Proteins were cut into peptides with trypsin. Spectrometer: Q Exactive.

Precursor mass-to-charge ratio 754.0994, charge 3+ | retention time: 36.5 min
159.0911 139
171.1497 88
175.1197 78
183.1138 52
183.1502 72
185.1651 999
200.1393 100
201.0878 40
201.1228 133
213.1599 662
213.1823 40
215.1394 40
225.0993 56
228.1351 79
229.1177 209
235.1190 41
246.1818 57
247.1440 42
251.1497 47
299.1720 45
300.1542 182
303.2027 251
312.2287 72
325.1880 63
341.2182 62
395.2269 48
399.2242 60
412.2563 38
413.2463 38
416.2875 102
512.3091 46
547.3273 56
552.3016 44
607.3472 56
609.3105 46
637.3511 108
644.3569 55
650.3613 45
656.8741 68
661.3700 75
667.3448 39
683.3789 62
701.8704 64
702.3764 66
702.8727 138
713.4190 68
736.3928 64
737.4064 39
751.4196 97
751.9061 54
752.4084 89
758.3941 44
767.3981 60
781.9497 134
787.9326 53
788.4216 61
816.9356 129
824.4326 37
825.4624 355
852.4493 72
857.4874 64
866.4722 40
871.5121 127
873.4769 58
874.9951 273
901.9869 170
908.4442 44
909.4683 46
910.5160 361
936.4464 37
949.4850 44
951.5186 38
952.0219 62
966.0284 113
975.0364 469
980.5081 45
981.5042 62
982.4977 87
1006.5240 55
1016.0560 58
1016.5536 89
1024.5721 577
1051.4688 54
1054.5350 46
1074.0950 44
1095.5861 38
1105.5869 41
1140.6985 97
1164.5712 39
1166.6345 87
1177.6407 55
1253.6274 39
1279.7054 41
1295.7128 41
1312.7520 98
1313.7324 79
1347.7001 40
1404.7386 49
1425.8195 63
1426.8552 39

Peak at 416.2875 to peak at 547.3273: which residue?
The interval measures 131.0398 and matches methionine (M), residue mass 131.0405.

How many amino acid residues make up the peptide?
21 residues in total.

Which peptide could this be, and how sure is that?
#1 LVVEAVSHLGDRLPLNMIGVK | 0.99

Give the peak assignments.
{"185.1651": "a2", "201.0878": "int(EA)", "201.1228": "int(VE-CO)", "213.1599": "b2", "225.0993": "int(SH)", "229.1177": "int(VE)", "246.1818": "y2", "251.1497": "int(HL)", "300.1542": "int(VEA)", "303.2027": "y3", "312.2287": "b3", "325.1880": "int(PLN)", "399.2242": "int(VVEA)", "416.2875": "y4", "512.3091": "b5", "547.3273": "y5", "650.3613": "y18³⁺", "656.8741": "y12²⁺", "661.3700": "y6", "683.3789": "y19³⁺", "713.4190": "y13²⁺", "781.9497": "y14²⁺", "825.4624": "y15²⁺", "857.4874": "b16²⁺", "871.5121": "y8", "874.9951": "y16²⁺", "910.5160": "y17²⁺", "966.0284": "y18-H2O²⁺", "975.0364": "y18²⁺", "1016.0560": "y19-NH3²⁺", "1016.5536": "y19-NH3²⁺ iso1", "1024.5721": "y19²⁺", "1074.0950": "y20²⁺", "1140.6985": "y10", "1295.7128": "y12-NH3", "1312.7520": "y12", "1425.8195": "y13"}
Likely interfering peptide: NLLAIAAQTDVTFK, charge 2, m/z 752.92; its peaks: b2 228.1351, b3 341.2182, y3 395.2269, b4 412.2563, y8 909.4683, y9 980.5081